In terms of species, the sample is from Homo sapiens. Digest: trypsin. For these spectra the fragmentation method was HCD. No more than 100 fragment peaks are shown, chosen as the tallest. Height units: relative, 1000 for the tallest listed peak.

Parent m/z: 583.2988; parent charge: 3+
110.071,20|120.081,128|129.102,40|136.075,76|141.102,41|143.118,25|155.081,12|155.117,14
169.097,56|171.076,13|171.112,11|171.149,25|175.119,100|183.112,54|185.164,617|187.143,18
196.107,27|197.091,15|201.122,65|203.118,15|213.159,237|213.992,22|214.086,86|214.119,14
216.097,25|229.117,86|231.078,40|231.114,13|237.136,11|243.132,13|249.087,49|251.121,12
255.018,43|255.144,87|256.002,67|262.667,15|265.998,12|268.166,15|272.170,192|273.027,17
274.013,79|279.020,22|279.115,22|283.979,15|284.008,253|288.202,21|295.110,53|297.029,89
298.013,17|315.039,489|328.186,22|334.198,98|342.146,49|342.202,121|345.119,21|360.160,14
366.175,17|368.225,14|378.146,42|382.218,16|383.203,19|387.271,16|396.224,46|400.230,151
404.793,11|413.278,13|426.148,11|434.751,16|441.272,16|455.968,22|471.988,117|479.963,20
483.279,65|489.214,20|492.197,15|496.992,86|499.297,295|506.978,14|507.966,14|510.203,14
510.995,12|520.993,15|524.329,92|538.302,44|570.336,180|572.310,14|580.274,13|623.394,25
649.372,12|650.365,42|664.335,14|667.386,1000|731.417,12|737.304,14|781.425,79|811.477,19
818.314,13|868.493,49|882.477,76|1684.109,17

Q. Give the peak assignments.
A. 120.08 (imm F) | 141.10 (internal PA-CO) | 143.12 (internal AV-CO) | 169.10 (internal PA) | 171.11 (internal AV) | 175.12 (y1) | 185.16 (a2) | 201.12 (internal VE-CO) | 213.16 (b2) | 216.10 (internal TN) | 229.12 (internal VE) | 231.11 (internal VM) | 251.12 (internal MF-CO) | 255.14 (y2-NH3) | 268.17 (internal PAV) | 272.17 (y2) | 279.12 (internal MF) | 295.11 (internal FM(+15.99)) | 328.19 (internal VEV) | 334.20 (y6++) | 342.15 (internal EVM-H2O) | 342.20 (b3) | 360.16 (internal EVM) | 382.22 (y3-H2O) | 383.20 (y3-NH3) | 396.22 (internal PAVQ) | 400.23 (y3) | 413.28 (a4) | 426.15 (internal MFM(+15.99)) | 441.27 (b4) | 499.30 (y4) | 510.20 (internal FM(+15.99)TN) | 570.34 (y5) | 572.31 (b5) | 580.27 (y10-NH3++) | 650.37 (y6-NH3) | 667.39 (y6) | 781.43 (y7) | 882.48 (y8)

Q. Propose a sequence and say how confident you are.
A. LVEVMFM(+15.99)TNPAVQPR
Reliability: probable